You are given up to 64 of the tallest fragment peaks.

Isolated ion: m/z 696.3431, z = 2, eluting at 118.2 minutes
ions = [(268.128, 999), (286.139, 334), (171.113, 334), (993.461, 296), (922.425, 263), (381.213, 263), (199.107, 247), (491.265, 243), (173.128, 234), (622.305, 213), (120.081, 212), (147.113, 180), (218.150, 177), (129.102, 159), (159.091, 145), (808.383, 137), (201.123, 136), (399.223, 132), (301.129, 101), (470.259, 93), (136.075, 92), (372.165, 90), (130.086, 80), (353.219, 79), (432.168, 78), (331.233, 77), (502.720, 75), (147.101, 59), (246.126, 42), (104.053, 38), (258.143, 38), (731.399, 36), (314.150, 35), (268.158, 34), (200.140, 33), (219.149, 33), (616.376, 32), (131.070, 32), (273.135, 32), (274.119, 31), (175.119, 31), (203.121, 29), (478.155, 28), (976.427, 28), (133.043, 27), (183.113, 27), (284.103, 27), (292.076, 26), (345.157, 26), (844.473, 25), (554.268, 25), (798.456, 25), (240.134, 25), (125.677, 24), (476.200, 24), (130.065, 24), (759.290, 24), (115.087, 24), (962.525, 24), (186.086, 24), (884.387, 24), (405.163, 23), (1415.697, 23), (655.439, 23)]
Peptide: (+27.99)-GISLANWMC(+57.02)LAK
Posterior probability: 85%
Modifications: formylation on the N-terminus and carbamidomethylation on C9
Elemental formula: C61H98N16O17S2
Error: -1.5 ppm
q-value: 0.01
Source protein: Lysozyme C (LYZ, P61626)
Taxon: Homo sapiens
Measured neutral mass: 1390.672 Da
Peak identities: imm M 104.05, y1-18 129.10, y1-17 130.09, imm C(cam) 133.04, y1 147.11, imm W 159.09, a2 171.11, internal AN 186.09, b2 199.11, y2-18 200.14, y2-17 201.12, y2 218.15, internal C(+57.02)L-28 246.13, a3 258.14, b3-18 268.13, internal NW-28 273.14, internal C(+57.02)L 274.12, b3 286.14, internal MC(+57.02) 292.08, internal NW 301.13, y3 331.23, internal C(+57.02)LA 345.16, internal ANW 372.17, b4-18 381.21, b4 399.22, internal MC(+57.02)L 405.16, internal NWM 432.17, b5 470.26, internal MC(+57.02)LA 476.20, internal WMC(+57.02) 478.16, y4 491.27, y5 622.31, y6 808.38, y7 922.43, y8 993.46

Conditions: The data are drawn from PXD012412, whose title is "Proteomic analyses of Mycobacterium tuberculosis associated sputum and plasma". Organisms in this study: Mycobacterium tuberculosis and Homo sapiens. Proteomic survey of sputum and blood plasma from people with active tuberculosis, latent tuberculosis and healthy individuals, aiming to find biomarkers that distinguish infection outcomes. Conditions of this sample: extract: FASP tryptic digest. Proteolysis: trypsin. MS instrument: Q Exactive | fragmentation: HCD.